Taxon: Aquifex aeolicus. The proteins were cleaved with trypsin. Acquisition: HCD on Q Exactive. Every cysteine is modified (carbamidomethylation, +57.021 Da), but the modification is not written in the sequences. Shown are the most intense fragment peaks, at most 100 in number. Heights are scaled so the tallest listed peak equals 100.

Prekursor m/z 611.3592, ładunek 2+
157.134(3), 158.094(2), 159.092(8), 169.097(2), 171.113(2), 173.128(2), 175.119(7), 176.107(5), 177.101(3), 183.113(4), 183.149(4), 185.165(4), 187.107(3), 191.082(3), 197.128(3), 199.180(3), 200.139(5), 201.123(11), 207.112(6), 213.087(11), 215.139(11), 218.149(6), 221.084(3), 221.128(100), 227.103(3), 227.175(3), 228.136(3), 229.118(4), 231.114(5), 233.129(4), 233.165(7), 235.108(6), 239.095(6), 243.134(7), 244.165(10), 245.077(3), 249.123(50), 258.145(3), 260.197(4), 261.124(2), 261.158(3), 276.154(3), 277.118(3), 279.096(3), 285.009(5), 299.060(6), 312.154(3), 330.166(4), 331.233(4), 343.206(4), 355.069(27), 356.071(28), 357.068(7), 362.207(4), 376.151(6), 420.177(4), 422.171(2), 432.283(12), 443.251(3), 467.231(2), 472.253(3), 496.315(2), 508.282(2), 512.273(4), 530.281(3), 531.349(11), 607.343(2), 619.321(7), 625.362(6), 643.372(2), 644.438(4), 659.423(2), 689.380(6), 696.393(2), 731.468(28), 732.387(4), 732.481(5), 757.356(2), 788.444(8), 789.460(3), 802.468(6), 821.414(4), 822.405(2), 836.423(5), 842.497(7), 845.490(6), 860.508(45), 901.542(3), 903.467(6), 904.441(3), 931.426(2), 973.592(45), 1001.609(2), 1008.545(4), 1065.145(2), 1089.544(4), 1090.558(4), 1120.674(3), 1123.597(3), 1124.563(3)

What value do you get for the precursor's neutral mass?
It is 1220.704 Da, since (m/z − 1.00728) × 2 gives that value.

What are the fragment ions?
internal-TL-H2O at 197.128; y2-H2O at 200.139; y2-NH3 at 201.123; internal-TL at 215.139; y2 at 218.149; a2 at 221.128; b2-H2O at 231.114; internal-FI-CO at 233.165; internal-IE at 243.134; b2 at 249.123; internal-FI at 261.158; internal-IES-H2O at 312.154; internal-IES at 330.166; y3 at 331.233; b3 at 362.207; y4 at 432.283; internal-IESI at 443.251; y5 at 531.349; y6 at 644.438; y7 at 731.468; y8-H2O at 842.497; y8 at 860.508; y9 at 973.592; y10 at 1120.674

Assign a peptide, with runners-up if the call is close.
TFIESIVTLAK
Estimated probability: 0.99

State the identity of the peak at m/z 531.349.
It is y5 at m/z 531.349: the last 5 residues (VTLAK), charge 1+.

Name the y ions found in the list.
y2, y3, y4, y5, y6, y7, y8, y9 and y10.

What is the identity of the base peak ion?
m/z 221.128 is assigned as a2, that is, the first 2 residues (TF), charge 1+, minus CO.